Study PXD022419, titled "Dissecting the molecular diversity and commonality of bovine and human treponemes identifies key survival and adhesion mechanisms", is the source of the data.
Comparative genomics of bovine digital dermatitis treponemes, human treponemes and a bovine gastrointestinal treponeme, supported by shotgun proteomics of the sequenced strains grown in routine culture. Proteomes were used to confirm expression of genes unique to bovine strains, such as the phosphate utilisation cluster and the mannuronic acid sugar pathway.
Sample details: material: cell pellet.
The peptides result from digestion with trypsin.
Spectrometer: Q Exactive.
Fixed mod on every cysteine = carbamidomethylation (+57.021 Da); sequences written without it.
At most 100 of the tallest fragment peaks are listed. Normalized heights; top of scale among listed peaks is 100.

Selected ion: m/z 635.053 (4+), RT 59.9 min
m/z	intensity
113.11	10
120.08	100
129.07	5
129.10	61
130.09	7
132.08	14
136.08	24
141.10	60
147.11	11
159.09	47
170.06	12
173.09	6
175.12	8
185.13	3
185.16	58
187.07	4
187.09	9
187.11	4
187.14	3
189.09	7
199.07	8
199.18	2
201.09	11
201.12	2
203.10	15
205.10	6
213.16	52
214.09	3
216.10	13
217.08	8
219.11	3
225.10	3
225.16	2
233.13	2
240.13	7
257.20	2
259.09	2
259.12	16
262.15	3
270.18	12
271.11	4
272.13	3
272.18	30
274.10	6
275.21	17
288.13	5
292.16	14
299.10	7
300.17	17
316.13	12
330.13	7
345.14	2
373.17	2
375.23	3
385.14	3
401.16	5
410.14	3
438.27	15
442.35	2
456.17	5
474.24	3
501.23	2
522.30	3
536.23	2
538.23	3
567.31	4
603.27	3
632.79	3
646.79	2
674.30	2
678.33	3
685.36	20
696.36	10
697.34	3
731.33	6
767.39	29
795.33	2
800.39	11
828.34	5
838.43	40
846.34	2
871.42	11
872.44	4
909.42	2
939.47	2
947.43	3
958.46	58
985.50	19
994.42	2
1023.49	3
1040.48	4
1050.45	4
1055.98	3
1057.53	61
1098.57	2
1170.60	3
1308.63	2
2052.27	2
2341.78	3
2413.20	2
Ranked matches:
1) IWESEGAEKDFM(ox)LFAAEEYKK	0.98
Mods: oxidation on M12; Chemical formula: C116H169N25O37S; Calculated mass: 2536.1832 Da; Explained intensity: 41%; Backbone bonds with an ion: 10 of 20; Neutral mass: 2536.183 Da; Order taken from the database: I1-W2, E3-F11, M12-L13
Fragment assignments:
120.08	imm(F)
129.10	y(1)-H2O
159.09	imm(W)
838.43	y(7)
272.18	a(2)
767.39	y(6)
136.08	imm(Y)
985.50	y(8)
300.17	b(2)
275.21	y(2)
438.27	y(3)
147.11	y(1)
696.36	y(5)
330.13	int. AEE
130.09	y(1)-NH3
274.10	int. SEG
401.16	int. AAEE
1050.45	b(18)(2+)
567.31	y(4)
272.13	int. AAE
410.14	int. DFM(ox)
257.20	y(2)-H2O
345.14	int. SEGA
373.17	int. EKD
646.79	b(11)(2+)
Probable co-eluting peptide: VLVSADYFISR (2+, m/z 635.35): y(1) 175.12, b(2) 213.16, y(2) 262.15, y(3) 375.23, y(4) 522.30, y(5) 685.36, y(6) 800.39, y(7) 871.42, y(8) 958.46, y(9) 1057.53